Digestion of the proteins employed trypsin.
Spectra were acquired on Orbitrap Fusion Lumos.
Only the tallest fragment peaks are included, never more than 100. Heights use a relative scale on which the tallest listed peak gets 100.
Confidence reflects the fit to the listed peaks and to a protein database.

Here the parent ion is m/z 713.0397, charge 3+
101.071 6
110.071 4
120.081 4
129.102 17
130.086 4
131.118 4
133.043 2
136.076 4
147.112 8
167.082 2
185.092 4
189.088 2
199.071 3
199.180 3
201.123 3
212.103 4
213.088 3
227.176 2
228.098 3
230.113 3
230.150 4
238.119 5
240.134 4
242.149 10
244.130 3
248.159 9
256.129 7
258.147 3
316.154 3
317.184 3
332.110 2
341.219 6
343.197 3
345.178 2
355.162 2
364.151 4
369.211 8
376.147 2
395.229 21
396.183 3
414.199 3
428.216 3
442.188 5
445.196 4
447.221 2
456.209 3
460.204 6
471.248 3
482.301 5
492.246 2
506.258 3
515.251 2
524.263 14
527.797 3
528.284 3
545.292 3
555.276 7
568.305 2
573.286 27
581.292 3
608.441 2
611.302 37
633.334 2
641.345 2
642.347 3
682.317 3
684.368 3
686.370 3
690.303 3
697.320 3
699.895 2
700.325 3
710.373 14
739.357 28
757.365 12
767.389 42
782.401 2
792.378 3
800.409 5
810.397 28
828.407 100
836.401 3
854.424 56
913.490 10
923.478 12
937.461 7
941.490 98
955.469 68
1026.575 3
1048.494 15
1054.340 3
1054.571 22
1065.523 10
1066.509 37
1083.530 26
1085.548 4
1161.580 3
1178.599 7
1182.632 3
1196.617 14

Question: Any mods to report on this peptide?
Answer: No modifications to list.

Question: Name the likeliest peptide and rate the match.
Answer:
* KESDLPSAILQTSGVSEFTK | 99%

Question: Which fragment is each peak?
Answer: 101.071 [immonium Q], 120.081 [immonium F], 129.102 [y1-H2O], 130.086 [y1-NH3], 147.112 [y1], 167.082 [PS-H2O internal], 185.092 [PS internal], 189.088 [TS internal], 199.180 [IL-CO internal], 212.103 [QT-H2O internal], 227.176 [IL internal], 230.113 [QT internal], 230.150 [a2], 238.119 [PSA-H2O internal], 240.134 [b2-H2O], 242.149 [LQ internal], 244.130 [SGV internal], 248.159 [y2], 256.129 [PSA internal], 258.147 [b2], 317.184 [a3], 332.110 [ESD internal], 343.197 [LQT internal], 345.178 [b3], 364.151 [SEF internal], 369.211 [LPSA internal], 395.229 [y3], 442.188 [b4-H2O], 460.204 [b4], 471.248 [b9++], 506.258 [y4-H2O], 524.263 [y4], 527.797 [b10++], 545.292 [a5], 555.276 [b5-H2O], 573.286 [b5], 611.302 [y5], 633.334 [b12-H2O++], 642.347 [b12++], 710.373 [y6], 739.357 [b7-H2O], 757.365 [b7], 767.389 [y7], 800.409 [a8], 810.397 [b8-H2O], 828.407 [b8], 836.401 [y8-H2O], 854.424 [y8], 923.478 [b9-H2O], 937.461 [y9-H2O], 941.490 [b9], 955.469 [y9], 1026.575 [a10], 1054.571 [b10], 1065.523 [y10-H2O], 1066.509 [y10-NH3], 1083.530 [y10], 1178.599 [y11-H2O], 1182.632 [b11], 1196.617 [y11]

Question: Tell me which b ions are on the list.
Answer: b2, b3, b4, b5, b7, b8, b9, b10, b11 and b12.

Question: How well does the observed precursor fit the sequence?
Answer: Theoretical m/z = 713.0390, thus error = +1.0 ppm.